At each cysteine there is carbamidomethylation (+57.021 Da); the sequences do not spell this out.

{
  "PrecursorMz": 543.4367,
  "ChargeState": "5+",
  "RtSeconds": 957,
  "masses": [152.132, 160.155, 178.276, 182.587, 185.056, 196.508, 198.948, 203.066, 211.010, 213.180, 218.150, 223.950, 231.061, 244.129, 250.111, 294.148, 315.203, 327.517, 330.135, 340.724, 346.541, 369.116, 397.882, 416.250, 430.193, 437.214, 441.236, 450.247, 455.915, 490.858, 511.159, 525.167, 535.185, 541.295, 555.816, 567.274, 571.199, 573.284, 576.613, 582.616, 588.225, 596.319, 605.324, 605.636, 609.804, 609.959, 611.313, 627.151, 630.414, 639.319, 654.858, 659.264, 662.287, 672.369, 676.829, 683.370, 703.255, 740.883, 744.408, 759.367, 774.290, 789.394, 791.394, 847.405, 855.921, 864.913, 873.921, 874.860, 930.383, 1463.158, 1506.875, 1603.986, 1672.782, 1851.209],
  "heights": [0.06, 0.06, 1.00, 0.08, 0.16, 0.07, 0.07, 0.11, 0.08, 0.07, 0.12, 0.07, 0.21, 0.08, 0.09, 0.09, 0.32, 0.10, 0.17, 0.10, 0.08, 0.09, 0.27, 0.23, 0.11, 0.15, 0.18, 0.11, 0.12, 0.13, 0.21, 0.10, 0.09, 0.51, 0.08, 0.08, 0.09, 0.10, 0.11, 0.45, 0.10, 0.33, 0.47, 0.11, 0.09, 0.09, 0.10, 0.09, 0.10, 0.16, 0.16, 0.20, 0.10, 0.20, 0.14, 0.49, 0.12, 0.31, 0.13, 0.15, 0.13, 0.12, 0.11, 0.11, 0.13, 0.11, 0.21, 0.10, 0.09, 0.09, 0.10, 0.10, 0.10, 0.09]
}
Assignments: 294.15 -> y2 +M(+15.99)K | 744.41 -> y6 | 441.24 -> y7²⁺ +H | 327.52 -> y8³⁺ +V | 541.30 -> y9²⁺ +T | 605.32 -> y10²⁺ +Q | 654.86 -> y11²⁺ +V | 683.37 -> y12²⁺ +G | 455.92 -> y12³⁺ | 740.88 -> y13²⁺ +D | 430.19 -> b4 | 659.26 -> b6 +ND | 330.14 -> b6²⁺ | 774.29 -> b7 +D | 596.32 -> y10-H2O²⁺ | 789.39 -> y14-NH3²⁺
Candidates, best first:
#1 AKDDNDDDDDNDGVQTVHITHVM(+15.99)K [99%]
Theoretical neutral mass: 2712.1569 Da
Precursor mass error: -3.6 ppm
Share of listed intensity explained: 31%
Bonds covered: 12 of 23
Observed mass: 2712.147 Da
Order not fixed by the main ion series: A1-D4, N5-D6, D8-N11, I19-V22, M23-K24

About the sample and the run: Source organism: Saccharomyces cerevisiae. The sample: run type: fraction series; material: purified MCM2-7 double hexamer-Sld3/Sld7 protein complex; treatment: BS3 crosslinking; dose: 5 mM BS3; extract: tryptic peptides, size exclusion enriched crosslinked peptides; fraction: SEC fraction 8. Peptides were generated by digestion with trypsin. The measurements were made on Orbitrap Fusion Lumos.